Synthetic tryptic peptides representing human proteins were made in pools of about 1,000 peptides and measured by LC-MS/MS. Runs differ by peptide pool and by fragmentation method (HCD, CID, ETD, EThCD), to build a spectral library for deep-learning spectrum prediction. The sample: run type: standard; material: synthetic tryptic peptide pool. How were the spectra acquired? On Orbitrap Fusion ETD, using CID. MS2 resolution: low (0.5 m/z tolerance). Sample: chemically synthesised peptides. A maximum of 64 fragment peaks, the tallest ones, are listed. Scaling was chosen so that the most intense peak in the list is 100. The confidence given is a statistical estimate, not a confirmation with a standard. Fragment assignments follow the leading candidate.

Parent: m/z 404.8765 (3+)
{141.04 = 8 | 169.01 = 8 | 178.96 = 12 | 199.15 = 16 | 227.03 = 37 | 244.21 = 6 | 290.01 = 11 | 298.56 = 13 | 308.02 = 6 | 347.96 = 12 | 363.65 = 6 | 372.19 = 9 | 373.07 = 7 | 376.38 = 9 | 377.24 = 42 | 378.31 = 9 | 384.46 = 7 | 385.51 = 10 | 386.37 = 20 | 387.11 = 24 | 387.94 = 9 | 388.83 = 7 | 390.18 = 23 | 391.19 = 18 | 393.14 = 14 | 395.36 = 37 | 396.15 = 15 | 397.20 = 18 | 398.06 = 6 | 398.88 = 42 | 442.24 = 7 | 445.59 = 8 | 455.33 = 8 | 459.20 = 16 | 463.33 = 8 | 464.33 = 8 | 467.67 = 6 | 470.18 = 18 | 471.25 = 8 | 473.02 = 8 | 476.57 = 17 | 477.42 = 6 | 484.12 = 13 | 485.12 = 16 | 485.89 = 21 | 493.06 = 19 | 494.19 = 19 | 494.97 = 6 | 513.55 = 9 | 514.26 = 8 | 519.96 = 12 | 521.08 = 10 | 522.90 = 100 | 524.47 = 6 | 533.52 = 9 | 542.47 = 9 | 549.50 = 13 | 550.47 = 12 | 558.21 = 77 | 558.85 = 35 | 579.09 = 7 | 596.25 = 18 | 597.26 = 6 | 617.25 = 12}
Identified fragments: 141.04 (a(2)), 169.01 (b(2)), 244.21 (y(2)), 298.56 (y(5)++), 372.19 (y(6)++), 398.88 (parent-H2O+++), 445.59 (y(7)++), 459.20 (y(4)), 470.18 (b(5)), 485.12 (b(9)++ or y(8)-H2O++), 522.90 (y(9)++), 558.21 (y(10)++), 596.25 (y(5)), 597.26 (y(5) isotope), 617.25 (b(6))
Peptide: PAGPFFHNTPK (confidence 0.99)
Mods: none
Elemental formula: C58H81N15O14
Monoisotopic mass: 1211.6087 Da
Precursor error: -0.9 ppm
Bonds covered: 7 of 10
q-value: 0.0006
Observed mass: 1211.608 Da